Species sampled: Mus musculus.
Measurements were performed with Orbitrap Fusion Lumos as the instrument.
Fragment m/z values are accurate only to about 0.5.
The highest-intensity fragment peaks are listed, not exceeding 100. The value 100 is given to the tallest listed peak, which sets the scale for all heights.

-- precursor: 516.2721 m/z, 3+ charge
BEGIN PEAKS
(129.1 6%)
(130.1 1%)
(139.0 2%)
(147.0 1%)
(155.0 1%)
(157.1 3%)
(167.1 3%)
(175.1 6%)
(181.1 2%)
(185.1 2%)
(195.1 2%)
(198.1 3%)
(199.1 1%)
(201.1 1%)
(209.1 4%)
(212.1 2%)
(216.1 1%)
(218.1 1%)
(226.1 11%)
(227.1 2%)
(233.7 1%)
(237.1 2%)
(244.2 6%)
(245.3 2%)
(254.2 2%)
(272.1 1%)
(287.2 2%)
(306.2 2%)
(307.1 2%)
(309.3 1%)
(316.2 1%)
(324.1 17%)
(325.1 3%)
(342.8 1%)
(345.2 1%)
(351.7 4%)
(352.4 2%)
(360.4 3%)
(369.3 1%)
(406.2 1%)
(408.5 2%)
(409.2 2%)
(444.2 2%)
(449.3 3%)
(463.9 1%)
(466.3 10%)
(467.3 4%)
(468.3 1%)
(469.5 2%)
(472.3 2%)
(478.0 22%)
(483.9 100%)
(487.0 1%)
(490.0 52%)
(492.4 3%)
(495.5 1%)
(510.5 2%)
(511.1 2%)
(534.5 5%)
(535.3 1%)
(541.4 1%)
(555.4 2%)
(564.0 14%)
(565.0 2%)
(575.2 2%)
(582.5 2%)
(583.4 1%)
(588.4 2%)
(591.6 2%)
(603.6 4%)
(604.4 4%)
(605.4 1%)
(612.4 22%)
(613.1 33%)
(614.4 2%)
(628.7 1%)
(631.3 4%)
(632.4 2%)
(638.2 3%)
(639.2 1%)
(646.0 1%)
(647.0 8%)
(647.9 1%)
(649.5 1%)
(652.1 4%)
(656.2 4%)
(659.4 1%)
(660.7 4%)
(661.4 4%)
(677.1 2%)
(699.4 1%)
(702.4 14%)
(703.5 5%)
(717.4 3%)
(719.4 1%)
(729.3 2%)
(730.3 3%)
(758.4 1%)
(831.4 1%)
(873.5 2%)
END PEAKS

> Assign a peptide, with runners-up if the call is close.
RS(ph)PPGPGVPRPPPR
Estimated probability: 99%

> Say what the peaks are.
129.1 a1, 157.1 y1-H2O, 175.1 y1, 226.1 b2-H3PO4, 254.2 y2-H2O, 306.2 b2-H2O, 324.1 b2, 466.3 y4, 483.9 precursor-H3PO4 3+, 492.4 b10-H3PO4 2+, 564.0 y11 2+, 575.2 b5, 612.4 y12 2+, 631.3 b7-H3PO4, 632.4 b7-H3PO4 isotope, 647.0 y13-H3PO4 2+, 702.4 y6-NH3, 703.5 y6-NH3 isotope, 730.3 b8-H3PO4

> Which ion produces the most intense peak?
The ion at m/z 483.9 is precursor-H3PO4 3+, corresponding to the whole peptide after loss of phosphoric acid.

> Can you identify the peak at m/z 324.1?
m/z 324.1 represents b2, namely the first 2 residues (RS), charge 1+.

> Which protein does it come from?
Transmembrane protein 163 (Tmem163, Q8C996), residues 10 to 23.